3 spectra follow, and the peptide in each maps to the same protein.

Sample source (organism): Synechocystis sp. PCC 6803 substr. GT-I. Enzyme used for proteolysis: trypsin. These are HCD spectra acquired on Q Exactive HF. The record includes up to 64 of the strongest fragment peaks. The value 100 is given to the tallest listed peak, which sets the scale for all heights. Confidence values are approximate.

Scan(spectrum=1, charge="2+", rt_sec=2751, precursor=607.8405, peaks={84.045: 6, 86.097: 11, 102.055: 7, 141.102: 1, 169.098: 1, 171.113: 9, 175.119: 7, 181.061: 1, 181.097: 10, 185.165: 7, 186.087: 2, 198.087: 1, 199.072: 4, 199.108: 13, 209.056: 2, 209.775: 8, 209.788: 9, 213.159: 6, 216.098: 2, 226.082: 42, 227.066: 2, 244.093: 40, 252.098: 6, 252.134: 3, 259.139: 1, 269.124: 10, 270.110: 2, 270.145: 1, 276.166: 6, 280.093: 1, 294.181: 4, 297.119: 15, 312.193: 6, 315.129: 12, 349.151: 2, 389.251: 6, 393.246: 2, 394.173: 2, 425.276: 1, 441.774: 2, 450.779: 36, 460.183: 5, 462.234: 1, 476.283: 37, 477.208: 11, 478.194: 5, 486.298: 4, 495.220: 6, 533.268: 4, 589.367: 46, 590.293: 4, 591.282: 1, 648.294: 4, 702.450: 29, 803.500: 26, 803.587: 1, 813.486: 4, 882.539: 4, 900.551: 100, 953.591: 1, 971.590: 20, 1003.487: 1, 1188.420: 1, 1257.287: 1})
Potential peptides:
1. ENAPTLLSLTR, 0.99
Fragment annotation: {"y8": 900.551, "y5": 589.367, "b2-H2O": 226.082, "b2": 244.093, "y4": 476.283, "y8++": 450.779, "y6": 702.450, "y7": 803.500, "y9": 971.590, "b3-H2O": 297.119, "int. PT": 199.108, "b3": 315.129, "imm. L/I": 86.097, "int. PT-H2O": 181.097, "int. PT-CO": 171.113, "a1": 102.055, "y1": 175.119, "y2": 276.166, "b5-H2O": 495.220, "y3": 389.251, "imm. E-H2O": 84.045, "int. PTL": 312.193, "y8-H2O": 882.539, "int. PTL-H2O": 294.181, "y9++": 486.298, "int. APT-H2O": 252.134, "b2-NH3": 227.066, "a2": 216.098, "b4-H2O": 394.173, "y7-H2O++": 393.246, "int. NA": 186.087, "y8-H2O++": 441.774, "y2-NH3": 259.139, "int. AP-CO": 141.102, "int. APT": 270.145, "int. PTLL": 425.276, "int. AP": 169.098}

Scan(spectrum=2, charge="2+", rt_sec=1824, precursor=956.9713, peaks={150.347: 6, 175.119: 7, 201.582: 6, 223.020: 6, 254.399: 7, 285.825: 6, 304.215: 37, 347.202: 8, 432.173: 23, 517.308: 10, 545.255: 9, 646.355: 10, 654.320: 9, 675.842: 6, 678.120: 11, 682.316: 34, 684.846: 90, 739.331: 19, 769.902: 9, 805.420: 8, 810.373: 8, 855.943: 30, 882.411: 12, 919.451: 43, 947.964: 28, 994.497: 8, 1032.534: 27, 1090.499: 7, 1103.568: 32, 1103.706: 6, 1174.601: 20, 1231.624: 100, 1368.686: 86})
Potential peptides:
1. SDTAGIHGAALGTDEVAATR, 0.99
Fragment annotation: {"y13": 1231.624, "y14++": 684.846, "y14": 1368.686, "y9": 919.451, "b7": 682.316, "y11": 1103.568, "y18++": 855.943, "precursor-H2O++": 947.964, "y10": 1032.534, "b5": 432.173, "y12": 1174.601, "b8": 739.331, "y6": 646.355, "y5": 517.308, "a7": 654.320, "b6": 545.255, "y16++": 769.902, "b11": 994.497, "y3": 347.202, "y17++": 805.420, "b9": 810.373, "y1": 175.119, "y14-H2O++": 675.842}

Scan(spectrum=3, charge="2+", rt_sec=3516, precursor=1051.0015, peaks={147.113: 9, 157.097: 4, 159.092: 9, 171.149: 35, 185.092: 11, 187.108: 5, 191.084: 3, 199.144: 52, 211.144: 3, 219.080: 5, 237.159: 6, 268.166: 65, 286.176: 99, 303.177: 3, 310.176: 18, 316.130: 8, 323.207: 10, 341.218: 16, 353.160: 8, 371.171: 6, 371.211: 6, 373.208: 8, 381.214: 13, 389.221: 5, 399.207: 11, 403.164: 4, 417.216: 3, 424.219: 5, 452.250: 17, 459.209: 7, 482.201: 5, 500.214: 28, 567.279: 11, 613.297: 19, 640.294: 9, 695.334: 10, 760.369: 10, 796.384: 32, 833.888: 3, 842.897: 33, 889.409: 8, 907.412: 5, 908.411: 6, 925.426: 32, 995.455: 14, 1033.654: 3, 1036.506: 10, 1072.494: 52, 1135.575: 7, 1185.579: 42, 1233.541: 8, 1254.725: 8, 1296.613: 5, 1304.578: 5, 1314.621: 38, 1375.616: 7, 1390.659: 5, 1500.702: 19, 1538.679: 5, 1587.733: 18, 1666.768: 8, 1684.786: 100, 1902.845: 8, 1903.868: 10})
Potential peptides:
1. VVSMPSWELFETQDAAYK, 0.99
Fragment annotation: {"y14": 1684.786, "b3": 286.176, "b3-H2O": 268.166, "y9": 1072.494, "b2": 199.144, "y10": 1185.579, "y11": 1314.621, "a2": 171.149, "y14++": 842.897, "y7": 796.384, "y8": 925.426, "int. PSWE": 500.214, "int. PSWEL": 613.297, "y12": 1500.702, "y13": 1587.733, "y2": 310.176, "y4": 452.250, "y3": 381.214, "int. PS": 185.092, "y5": 567.279, "b4-H2O": 399.207, "int. PSWELF": 760.369, "y6": 695.334, "imm. W": 159.092, "y1": 147.113, "y16": 1902.845, "int. WE": 316.130, "y14-H2O": 1666.768, "int. PSW-H2O": 353.160, "int. PSW": 371.171, "y15++": 908.411, "int. SM": 219.080, "a4": 389.221, "int. VS": 187.108, "y11-H2O": 1296.613, "y8-H2O": 907.412, "int. SWE": 403.164, "int. PS-CO": 157.097, "b4": 417.216, "y14-H2O++": 833.888, "int. SM-CO": 191.084}

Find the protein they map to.
Transketolase (tktA, P73282).

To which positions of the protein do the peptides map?
SDTAGIHGAALGTDEVAATR (262-281), ENAPTLLSLTR (518-528), VVSMPSWELFETQDAAYK (586-603).

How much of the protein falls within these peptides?
The coverage comes to 49 of 670 residues, or 7%.